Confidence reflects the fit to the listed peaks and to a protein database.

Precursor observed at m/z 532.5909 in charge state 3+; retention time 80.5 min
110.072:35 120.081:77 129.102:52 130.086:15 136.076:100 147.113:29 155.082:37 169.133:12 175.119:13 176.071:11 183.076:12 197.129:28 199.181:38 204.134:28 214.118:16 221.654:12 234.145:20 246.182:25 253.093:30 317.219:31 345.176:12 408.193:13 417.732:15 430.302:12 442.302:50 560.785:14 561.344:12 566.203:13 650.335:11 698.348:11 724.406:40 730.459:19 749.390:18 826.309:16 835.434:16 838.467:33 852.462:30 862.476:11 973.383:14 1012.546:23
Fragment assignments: 147.113 is y1, 246.182 is y2, 442.302 is y4, 221.654 is y4²⁺, 1012.546 is y8, 698.348 is y11²⁺, 129.102 is y1-H2O, 130.086 is y1-NH3, 183.076 is b2-H2O, 566.203 is b5-H2O, 826.309 is b7-H2O, 973.383 is b8-H2O, 169.133 is internal-PV-CO, 197.129 is internal-PV, 253.093 is internal-DH, 408.193 is internal-PYF, 110.072 is imm(H), 120.081 is imm(F), 136.076 is imm(Y)
What it could be:
1) EAMDHPYFYPVVK - very likely, 90%
Modified residues: none
Chemical formula: C76H106N16O20S
Theoretical neutral mass: 1594.7490 Da
Precursor mass error: +1.2 ppm
Bonds covered: 5 of 12
Protein match: non-specific serine/threonine protein kinase (NEMVEDRAFT_v1g166091, A7S3V6)
Position in protein: 318-330
Taxon: Nematostella vectensis
Neutral mass: 1594.751 Da
Residues the ladder does not order: E1-A2, M3-H5, P6-Y9, P10-V11

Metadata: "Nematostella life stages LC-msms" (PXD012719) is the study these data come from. Sample species: Nematostella vectensis. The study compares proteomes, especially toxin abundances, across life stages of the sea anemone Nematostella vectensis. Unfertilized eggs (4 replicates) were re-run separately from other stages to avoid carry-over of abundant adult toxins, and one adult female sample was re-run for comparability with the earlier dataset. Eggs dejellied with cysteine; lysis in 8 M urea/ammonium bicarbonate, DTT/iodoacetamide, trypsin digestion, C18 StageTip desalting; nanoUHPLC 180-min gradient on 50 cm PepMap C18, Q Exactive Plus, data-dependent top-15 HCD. The sample was digested using trypsin. Precursor fragmentation: HCD.